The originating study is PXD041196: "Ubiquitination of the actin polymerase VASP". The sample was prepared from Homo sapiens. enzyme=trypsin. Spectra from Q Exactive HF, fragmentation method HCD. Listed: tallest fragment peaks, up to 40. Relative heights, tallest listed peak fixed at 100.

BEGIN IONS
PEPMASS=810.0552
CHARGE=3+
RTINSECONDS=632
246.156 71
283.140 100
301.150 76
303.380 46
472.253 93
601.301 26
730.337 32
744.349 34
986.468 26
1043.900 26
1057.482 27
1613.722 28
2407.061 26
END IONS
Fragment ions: 246.156: y(2) | 472.253: y(4) | 601.301: y(5) | 744.349: y(6) | 986.468: y(8) | 1057.482: y(9) | 1613.722: y(14) | 301.150: b(3) | 283.140: b(3)-H2O
Sequences that fit: {"ATQVGEKTPKDESANQE(+14.02)EPEAR": 0.30}
Precursor neutral mass: 2427.144 Da